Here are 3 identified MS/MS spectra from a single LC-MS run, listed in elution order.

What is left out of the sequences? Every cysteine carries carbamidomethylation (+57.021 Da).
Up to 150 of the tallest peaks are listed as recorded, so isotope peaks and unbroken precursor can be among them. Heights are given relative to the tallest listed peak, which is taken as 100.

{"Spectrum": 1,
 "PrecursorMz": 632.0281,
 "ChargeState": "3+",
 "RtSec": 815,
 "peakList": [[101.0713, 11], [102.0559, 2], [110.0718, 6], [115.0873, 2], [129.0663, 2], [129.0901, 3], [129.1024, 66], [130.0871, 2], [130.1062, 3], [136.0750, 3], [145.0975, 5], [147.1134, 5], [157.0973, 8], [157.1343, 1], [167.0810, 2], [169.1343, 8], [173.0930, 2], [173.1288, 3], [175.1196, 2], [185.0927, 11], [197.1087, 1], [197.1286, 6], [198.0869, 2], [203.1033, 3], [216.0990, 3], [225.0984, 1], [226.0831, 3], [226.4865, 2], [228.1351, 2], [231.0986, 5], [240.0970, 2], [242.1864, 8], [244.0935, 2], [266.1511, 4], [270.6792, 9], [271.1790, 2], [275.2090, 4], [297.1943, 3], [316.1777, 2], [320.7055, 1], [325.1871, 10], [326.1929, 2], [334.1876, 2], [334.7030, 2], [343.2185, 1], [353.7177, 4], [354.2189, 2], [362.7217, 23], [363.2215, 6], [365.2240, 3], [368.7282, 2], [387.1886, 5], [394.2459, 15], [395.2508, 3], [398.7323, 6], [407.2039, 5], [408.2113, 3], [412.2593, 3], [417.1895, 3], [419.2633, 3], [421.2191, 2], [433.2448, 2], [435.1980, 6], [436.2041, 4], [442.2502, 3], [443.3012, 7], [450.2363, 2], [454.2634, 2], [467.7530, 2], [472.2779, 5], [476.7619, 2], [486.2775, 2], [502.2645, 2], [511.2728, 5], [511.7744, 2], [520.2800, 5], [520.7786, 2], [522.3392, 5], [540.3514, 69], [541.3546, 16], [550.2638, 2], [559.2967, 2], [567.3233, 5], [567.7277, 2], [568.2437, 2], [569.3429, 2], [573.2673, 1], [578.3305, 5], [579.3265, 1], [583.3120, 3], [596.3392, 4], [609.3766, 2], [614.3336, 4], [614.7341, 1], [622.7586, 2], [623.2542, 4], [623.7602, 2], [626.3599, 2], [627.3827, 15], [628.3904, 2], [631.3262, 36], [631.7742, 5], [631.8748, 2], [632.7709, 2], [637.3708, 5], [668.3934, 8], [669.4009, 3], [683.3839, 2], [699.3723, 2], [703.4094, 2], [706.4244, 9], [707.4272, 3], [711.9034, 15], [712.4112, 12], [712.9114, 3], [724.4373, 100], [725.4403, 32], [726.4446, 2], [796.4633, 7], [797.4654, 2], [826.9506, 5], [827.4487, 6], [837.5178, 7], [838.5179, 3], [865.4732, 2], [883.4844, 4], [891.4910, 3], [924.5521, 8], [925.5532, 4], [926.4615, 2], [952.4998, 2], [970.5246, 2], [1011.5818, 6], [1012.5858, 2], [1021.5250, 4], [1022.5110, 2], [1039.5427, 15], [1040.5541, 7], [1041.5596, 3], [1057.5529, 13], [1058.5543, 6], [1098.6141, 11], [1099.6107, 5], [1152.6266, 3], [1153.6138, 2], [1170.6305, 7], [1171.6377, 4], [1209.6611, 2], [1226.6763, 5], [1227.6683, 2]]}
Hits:
1. IKTEPVQSSSLPSPPAKK | firm
Molecular formula: C84H144N22O27
Mass error: +2.8 ppm
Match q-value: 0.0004
Order taken from the database: I1-K2, T3-E4, P5-V6, P15-A16
Annotation: 147.1134 y(1), 275.2090 y(2), 443.3012 y(4), 540.3514 y(5), 270.6792 y(5)^2, 627.3827 y(6), 724.4373 y(7), 362.7217 y(7)^2, 837.5178 y(8), 419.2633 y(8)^2, 924.5521 y(9), 1011.5818 y(10), 1098.6141 y(11), 1226.6763 y(12), 711.9034 y(14)^2, 826.9506 y(16)^2, 242.1864 b(2), 472.2779 b(4), 668.3934 b(6), 334.7030 b(6)^2, 796.4633 b(7), 398.7323 b(7)^2, 883.4844 b(8), 442.2502 b(8)^2, 970.5246 b(9), 1057.5529 b(10), 1170.6305 b(11), 129.1024 y(1)-18, 130.0871 y(1)-17, 609.3766 y(6)-18, 706.4244 y(7)-18, 353.7177 y(7)-18^2, 1209.6611 y(12)-17, 454.2634 b(4)-18, 865.4732 b(8)-18, 433.2448 b(8)-18^2, 952.4998 b(9)-18, 476.7619 b(9)-18^2, 1039.5427 b(10)-18, 520.2800 b(10)-18^2, 1152.6266 b(11)-18, 1153.6138 b(11)-17, 626.3599 parent-17^3, 157.0973 internal-PS-28, 167.0810 internal-PS-18, 169.1343 internal-PV-28, 185.0927 internal-PS, 197.1286 internal-PV, 198.0869 internal-QS-18, 203.1033 internal-TE-28, 216.0990 internal-QS, 228.1351 internal-VQ, 231.0986 internal-TE, 266.1511 internal-PPA, 297.1943 internal-PAK, 325.1871 internal-PVQ, 394.2459 internal-PPAK, 450.2363 internal-PSPPA, 578.3305 internal-PSPPAK, 101.0713 Q immonium, 102.0559 E immonium, 130.1062 y(1)-18+i, 271.1790 y(5)^2+i, 326.1929 internal-PVQ+i, 354.2189 y(7)-18^2+i, 363.2215 y(7)^2+i, 395.2508 internal-PPAK+i, 520.7786 b(10)-18^2+i, 541.3546 y(5)+i, 628.3904 y(6)+i, 669.4009 b(6)+i, 707.4272 y(7)-18+i, 712.4112 y(14)^2+i, 712.9114 y(14)^2+2i, 725.4403 y(7)+i, 726.4446 y(7)+2i, 797.4654 b(7)+i, 827.4487 y(16)^2+i, 838.5179 y(8)+i, 925.5532 y(9)+i, 1012.5858 y(10)+i, 1040.5541 b(10)-18+i, 1041.5596 b(10)-18+2i, 1058.5543 b(10)+i, 1099.6107 y(11)+i, 1171.6377 b(11)+i

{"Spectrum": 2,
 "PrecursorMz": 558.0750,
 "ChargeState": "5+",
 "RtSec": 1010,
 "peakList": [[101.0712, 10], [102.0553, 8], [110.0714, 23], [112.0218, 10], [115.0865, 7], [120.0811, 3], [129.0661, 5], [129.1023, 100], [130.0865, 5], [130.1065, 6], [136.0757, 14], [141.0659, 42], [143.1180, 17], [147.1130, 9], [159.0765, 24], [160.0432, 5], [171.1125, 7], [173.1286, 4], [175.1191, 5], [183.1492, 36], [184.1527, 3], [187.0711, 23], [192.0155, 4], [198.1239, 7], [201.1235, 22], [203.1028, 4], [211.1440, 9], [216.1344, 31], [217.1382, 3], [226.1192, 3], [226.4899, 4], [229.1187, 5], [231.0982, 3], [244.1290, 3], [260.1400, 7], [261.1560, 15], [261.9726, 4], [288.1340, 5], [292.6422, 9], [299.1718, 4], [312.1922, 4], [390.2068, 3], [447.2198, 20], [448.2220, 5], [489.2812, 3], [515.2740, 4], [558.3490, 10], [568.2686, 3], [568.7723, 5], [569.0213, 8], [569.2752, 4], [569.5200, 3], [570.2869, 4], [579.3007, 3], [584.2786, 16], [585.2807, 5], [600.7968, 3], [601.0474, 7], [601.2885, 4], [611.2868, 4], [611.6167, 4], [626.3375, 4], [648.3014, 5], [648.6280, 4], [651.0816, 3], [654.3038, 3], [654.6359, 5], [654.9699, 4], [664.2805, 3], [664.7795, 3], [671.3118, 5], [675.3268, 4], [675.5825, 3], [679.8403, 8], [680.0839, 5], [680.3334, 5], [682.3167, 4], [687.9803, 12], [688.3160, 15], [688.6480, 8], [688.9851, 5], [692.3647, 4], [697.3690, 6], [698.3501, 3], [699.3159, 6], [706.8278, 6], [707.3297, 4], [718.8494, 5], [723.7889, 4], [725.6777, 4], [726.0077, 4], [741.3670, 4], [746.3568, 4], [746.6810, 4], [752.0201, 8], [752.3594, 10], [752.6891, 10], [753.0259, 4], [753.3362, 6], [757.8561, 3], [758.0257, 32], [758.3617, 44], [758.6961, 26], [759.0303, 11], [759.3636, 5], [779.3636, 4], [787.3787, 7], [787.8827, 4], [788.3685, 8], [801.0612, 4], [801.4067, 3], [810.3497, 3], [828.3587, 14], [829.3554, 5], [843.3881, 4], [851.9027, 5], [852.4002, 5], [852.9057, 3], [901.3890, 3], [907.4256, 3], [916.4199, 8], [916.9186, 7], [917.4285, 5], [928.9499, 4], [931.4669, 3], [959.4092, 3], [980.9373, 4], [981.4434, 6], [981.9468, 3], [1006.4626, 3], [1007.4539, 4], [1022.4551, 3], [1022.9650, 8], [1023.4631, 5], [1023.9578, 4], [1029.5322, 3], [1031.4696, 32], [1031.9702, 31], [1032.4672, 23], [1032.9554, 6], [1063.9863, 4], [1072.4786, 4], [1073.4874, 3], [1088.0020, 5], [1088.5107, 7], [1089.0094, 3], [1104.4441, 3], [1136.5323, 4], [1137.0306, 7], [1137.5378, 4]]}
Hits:
1. ADLSKPITEEEHDRYAAYLHGENK | firm
Molecular formula: C121H184N34O42
Mass error: +2.8 ppm
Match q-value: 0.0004
Order taken from the database: A1-D2, L3-K5, D13-A16, A17-Y18, G21-E22
Annotation: 147.1130 y(1), 261.1560 y(2), 447.2198 y(4), 584.2786 y(5), 292.6422 y(5)^2, 697.3690 y(6), 931.4669 y(8), 718.8494 y(12)^2, 787.3787 y(13)^2, 851.9027 y(14)^2, 568.2686 y(14)^3, 916.4199 y(15)^2, 611.2868 y(15)^3, 980.9373 y(16)^2, 654.3038 y(16)^3, 1031.4696 y(17)^2, 687.9803 y(17)^3, 1088.0020 y(18)^2, 725.6777 y(18)^3, 1136.5323 y(19)^2, 758.0257 y(19)^3, 187.0711 b(2), 515.2740 b(5), 129.1023 y(1)-18, 130.0865 y(1)-17, 244.1290 y(2)-17, 680.3334 y(6)-17, 843.3881 y(7)-17, 907.4256 y(15)-18^2, 1022.4551 y(17)-18^2, 1022.9650 y(17)-17^2, 159.0765 a(2), 312.1922 internal-PIT, 699.3159 internal-PITEEE, 102.0553 E immonium, 110.0714 H immonium, 136.0757 Y immonium, 130.1065 y(1)-18+i, 448.2220 y(4)+i, 585.2807 y(5)+i, 611.6167 y(15)^3+i, 654.6359 y(16)^3+i, 654.9699 y(16)^3+2i, 688.3160 y(17)^3+i, 688.6480 y(17)^3+2i, 688.9851 y(17)^3+3i, 726.0077 y(18)^3+i, 758.3617 y(19)^3+i, 758.6961 y(19)^3+2i, 759.0303 y(19)^3+3i, 787.8827 y(13)^2+i, 852.4002 y(14)^2+i, 852.9057 y(14)^2+2i, 916.9186 y(15)^2+i, 917.4285 y(15)^2+2i, 981.4434 y(16)^2+i, 981.9468 y(16)^2+2i, 1023.4631 y(17)-17^2+i, 1023.9578 y(17)-17^2+2i, 1031.9702 y(17)^2+i, 1032.4672 y(17)^2+2i, 1088.5107 y(18)^2+i, 1089.0094 y(18)^2+2i, 1137.0306 y(19)^2+i, 1137.5378 y(19)^2+2i

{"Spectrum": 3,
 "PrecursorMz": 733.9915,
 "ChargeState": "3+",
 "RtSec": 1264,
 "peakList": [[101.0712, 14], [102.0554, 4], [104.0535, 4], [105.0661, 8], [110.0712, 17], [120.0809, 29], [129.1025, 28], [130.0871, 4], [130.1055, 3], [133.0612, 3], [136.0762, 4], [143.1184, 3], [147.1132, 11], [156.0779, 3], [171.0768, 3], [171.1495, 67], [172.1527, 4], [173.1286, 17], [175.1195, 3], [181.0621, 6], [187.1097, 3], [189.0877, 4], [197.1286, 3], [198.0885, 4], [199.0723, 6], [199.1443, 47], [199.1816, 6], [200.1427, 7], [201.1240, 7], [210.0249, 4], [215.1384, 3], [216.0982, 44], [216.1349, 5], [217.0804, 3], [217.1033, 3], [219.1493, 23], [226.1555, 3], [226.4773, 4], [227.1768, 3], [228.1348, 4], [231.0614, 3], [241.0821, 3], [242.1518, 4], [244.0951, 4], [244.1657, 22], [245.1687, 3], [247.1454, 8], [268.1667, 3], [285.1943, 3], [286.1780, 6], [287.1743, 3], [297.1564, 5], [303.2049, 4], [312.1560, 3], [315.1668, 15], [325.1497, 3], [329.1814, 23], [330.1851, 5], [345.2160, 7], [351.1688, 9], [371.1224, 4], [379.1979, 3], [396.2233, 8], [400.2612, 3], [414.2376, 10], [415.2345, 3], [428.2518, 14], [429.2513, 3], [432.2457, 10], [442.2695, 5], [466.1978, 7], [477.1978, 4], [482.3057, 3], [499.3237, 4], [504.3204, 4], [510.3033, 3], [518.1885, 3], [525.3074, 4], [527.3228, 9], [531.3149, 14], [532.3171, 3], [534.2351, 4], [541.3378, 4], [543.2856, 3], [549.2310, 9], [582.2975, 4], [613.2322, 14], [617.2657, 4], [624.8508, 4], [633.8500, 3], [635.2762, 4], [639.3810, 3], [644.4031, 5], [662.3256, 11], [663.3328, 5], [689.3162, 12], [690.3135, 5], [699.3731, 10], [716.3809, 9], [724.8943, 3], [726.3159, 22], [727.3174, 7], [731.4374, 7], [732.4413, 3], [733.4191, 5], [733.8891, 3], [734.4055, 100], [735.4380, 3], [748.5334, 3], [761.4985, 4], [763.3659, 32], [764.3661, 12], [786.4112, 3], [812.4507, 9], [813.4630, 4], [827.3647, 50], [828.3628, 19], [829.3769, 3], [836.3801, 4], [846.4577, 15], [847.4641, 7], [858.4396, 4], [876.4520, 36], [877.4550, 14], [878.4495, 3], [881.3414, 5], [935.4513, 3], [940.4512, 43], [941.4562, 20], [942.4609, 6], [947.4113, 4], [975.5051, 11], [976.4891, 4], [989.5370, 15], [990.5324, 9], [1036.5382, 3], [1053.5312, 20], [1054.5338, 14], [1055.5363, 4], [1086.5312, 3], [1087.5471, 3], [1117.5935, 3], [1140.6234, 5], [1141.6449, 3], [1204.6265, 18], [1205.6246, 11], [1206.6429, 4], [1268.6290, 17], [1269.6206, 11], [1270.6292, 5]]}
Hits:
1. FVDDGTMDTDQEDSLVSTPK | firm
Molecular formula: C91H142N22O39S
Mass error: +0.1 ppm
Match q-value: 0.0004
Order taken from the database: F1-V2, G5-T6, M7-D8, T9-Q11
Annotation: 147.1132 y(1), 244.1657 y(2), 345.2160 y(3), 432.2457 y(4), 531.3149 y(5), 644.4031 y(6), 731.4374 y(7), 846.4577 y(8), 975.5051 y(9), 247.1454 b(2), 477.1978 b(4), 635.2762 b(6), 881.3414 b(8), 129.1025 y(1)-18, 130.0871 y(1)-17, 226.1555 y(2)-18, 414.2376 y(4)-18, 1086.5312 y(10)-17, 543.2856 y(10)-18^2, 617.2657 b(6)-18, 219.1493 a(2), 101.0712 Q immonium, 102.0554 E immonium, 104.0535 M immonium, 120.0809 F immonium, 130.1055 y(1)-18+i, 245.1687 y(2)+i, 532.3171 y(5)+i, 732.4413 y(7)+i, 847.4641 y(8)+i

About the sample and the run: Sample from Saccharomyces cerevisiae. The study asks which proteins partner with the F-box protein Dia2 of the SCF-Dia2 ubiquitin ligase in budding yeast, and which partners depend on the Dia2 TPR domain. Protein A-tagged Dia2 or Dia2∆TPR was immunoprecipitated from S-phase cell extracts. Controls were TAP tag alone and TAP-tagged Sld5 of the CMG helicase. The proteins had been digested by trypsin. Data were collected on Orbitrap Exploris 480.